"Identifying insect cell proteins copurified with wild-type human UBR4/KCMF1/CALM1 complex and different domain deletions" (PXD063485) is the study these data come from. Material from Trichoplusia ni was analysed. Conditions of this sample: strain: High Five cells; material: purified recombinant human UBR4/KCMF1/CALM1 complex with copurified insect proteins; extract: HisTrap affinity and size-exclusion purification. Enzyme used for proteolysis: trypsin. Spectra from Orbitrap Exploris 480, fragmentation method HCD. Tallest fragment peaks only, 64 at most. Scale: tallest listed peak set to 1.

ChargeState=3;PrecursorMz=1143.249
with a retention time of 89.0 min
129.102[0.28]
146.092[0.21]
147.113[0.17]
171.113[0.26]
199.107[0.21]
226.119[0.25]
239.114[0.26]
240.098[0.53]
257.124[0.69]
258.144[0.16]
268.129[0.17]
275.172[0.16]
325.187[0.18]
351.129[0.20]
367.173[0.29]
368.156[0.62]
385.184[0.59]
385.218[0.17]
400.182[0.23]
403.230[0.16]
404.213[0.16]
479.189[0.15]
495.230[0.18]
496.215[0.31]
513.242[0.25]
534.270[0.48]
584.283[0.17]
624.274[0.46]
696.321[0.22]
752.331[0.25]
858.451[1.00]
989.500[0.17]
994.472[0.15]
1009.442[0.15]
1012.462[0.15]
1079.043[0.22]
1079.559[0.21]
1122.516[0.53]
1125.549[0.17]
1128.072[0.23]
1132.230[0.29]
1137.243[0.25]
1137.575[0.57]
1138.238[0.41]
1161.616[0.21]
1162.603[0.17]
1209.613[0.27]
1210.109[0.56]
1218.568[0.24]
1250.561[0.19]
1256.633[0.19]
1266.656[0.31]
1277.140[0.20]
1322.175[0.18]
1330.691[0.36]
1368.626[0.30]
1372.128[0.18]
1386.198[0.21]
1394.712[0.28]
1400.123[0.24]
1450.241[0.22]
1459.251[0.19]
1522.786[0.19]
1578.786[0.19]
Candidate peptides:
  QQQQQQQLYVQELQQRPDGFVPQVMQQK (0.90)
Calculated mass: 3426.7103 Da
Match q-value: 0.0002
Protein match: Ankyrin repeat domain-containing protein 17 isoform X13 (LOC113496677, A0A7E5VTV8)
Protein positions: 965-992
Protein's organism: Trichoplusia ni
Order not fixed by the main ion series: Q5-L8, Y9-D18, G19-V21, P22-V24
Fragment matches: 129.102 y1-H2O | 147.113 y1 | 226.119 internal PQ | 239.114 b2-H2O | 240.098 b2-NH3 | 257.124 b2 | 258.144 y2-NH3 | 275.172 y2 | 325.187 internal VPQ | 367.173 b3-H2O | 368.156 b3-NH3 | 385.184 b3 | 385.218 y3-H2O | 403.230 y3 | 495.230 b4-H2O | 496.215 b4-NH3 | 513.242 b4 | 534.270 y4 | 584.283 internal PQVMQ | 624.274 b5-NH3 | 752.331 b6-NH3 | 858.451 y7 | 1125.549 b18-NH3^2+ | 1137.243 p-H2O^3+ | 1137.575 p-NH3^3+ | 1161.616 y10 | 1209.613 y20^2+ | 1210.109 y20^2+ isotope | 1277.140 b21-NH3^2+